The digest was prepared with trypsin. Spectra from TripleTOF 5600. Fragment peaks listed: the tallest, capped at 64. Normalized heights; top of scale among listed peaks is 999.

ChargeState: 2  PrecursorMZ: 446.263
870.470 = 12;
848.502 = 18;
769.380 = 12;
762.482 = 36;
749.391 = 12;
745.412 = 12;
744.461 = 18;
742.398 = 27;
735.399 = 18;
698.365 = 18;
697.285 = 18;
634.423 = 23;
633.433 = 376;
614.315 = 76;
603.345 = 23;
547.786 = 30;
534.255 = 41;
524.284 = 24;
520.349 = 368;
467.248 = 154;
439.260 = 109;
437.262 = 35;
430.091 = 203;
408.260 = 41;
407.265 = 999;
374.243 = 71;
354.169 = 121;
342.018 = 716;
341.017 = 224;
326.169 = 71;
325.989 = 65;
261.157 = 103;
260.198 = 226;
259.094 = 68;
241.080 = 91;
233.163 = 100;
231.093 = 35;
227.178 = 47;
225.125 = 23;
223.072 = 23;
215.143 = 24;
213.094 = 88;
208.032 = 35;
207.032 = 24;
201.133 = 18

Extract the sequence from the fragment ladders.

A precursor at m/z 446.263 with charge 2+ means a neutral mass of 890.511 Da.

The y ladder begins at 19.018 (water plus a proton) and is read from the C-terminus:
y2 260.198: +241.180 = maybe K + L/I; order not shown
y3 407.265: +147.067 = F
y4 520.349: +113.084 = L/I
y5 633.433: +113.084 = L/I
y6 762.482: +129.049 = E
From the last y ion up to MH+: 129.04 = E

b-ion ladder, read starting at the N-terminus, from a single proton (1.007):
b2 259.094: +258.087 = tentatively E + E
b 745.412: +486.318 = an open gap
MH+ less water exceeds the last b ion by 128.10, corresponding to K

Across the two ladders, b 745.412 to the complement of y 260.198: 113.08 = L/I

The matching sequence is EELIFLK, which has a calculated mass of 890.511 Da. Caveat: nothing in these steps tells L from I.

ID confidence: very high, 99%
Interpreted peaks: 260.198 y2 | 407.265 y3 | 520.349 y4 | 633.433 y5 | 762.482 y6 | 259.094 b2 | 745.412 b6 | 744.461 y6-H2O | 241.080 b2-H2O | 354.169 b3-H2O | 467.248 b4-H2O | 614.315 b5-H2O | 437.262 prec-H2O^2 | 227.178 int(LI) | 374.243 int(LIF)